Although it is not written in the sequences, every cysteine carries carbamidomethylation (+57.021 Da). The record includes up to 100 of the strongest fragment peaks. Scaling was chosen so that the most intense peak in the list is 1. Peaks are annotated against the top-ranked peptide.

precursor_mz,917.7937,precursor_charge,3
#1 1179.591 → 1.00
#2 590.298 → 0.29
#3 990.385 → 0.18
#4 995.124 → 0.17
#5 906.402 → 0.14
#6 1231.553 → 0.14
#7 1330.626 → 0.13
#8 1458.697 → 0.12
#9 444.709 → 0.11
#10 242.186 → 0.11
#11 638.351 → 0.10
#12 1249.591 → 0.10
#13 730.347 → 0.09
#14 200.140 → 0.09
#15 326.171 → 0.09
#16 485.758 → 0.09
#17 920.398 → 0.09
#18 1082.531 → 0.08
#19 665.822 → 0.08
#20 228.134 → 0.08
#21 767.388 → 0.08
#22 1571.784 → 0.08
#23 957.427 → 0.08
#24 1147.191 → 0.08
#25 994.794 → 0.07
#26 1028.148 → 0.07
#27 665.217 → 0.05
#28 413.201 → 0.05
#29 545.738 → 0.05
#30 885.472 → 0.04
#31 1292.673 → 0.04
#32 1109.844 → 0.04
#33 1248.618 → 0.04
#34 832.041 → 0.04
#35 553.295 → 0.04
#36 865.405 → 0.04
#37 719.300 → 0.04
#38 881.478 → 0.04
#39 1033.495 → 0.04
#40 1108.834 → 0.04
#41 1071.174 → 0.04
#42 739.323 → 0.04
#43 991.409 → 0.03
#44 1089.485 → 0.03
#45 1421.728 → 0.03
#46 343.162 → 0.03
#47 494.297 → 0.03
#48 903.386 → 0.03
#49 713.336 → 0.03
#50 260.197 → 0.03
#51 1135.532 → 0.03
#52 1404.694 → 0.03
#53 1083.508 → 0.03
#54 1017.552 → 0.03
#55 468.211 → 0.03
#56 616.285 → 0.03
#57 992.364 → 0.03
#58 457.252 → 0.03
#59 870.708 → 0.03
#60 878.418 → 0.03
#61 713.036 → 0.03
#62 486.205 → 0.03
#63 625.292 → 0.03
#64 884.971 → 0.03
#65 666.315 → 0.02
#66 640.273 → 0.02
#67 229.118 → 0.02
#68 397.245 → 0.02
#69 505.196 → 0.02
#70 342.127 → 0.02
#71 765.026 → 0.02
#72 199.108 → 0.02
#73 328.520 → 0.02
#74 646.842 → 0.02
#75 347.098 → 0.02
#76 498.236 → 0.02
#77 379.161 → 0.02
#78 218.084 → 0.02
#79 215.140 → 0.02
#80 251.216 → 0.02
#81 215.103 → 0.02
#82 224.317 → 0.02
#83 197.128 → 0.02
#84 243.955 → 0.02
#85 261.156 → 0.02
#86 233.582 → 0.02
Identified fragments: 200.140 (internal VQ-CO), 215.103 (internal DV), 228.134 (internal VQ), 229.118 (internal LD), 242.186 (b(2)), 260.197 (y(2)), 326.171 (internal PLD), 342.127 (internal PED), 343.162 (internal DVQ), 379.161 (internal GSAY), 413.201 (internal IPSD), 486.205 (internal CPLD), 494.297 (y(4)), 505.196 (internal PEDY), 553.295 (internal PLDVQ), 590.298 (y(11)(2+)), 616.285 (b(10)(2+)), 638.351 (y(6)), 646.842 (y(12)(2+)), 665.822 (b(11)(2+)), 767.388 (y(7)), 906.402 (b(7)), 1082.531 (y(10)), 1179.591 (y(11)), 1231.553 (b(10)), 1292.673 (y(12)), 1330.626 (b(11)), 1458.697 (b(12)), 1571.784 (b(13))
Sequence: KIPEDYCPLDVQIPSDLEGSAYIK selected as M+1
Probability: 90%
Close rivals: none in contention
Elemental formula: C123H192N28O41S
Matched intensity: 55%
Cleavages seen: 11 of 23
Protein's organism: Homo sapiens
Precursor neutral mass: 2750.359 Da (M+1 peak)
Order not fixed by the main ion series: K1-I2, P3-C7, P8-D10, S15-L17, G19-S20, A21-Y22, I23-K24

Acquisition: The sample was obtained from Homo sapiens. Experimental condition: run type: fraction series; strain: MHCC97H; material: cells; health: hepatocellular carcinoma; method: Q Exactive, data-dependent LC-MS/MS; fraction: fraction 5. Fragmentation by HCD.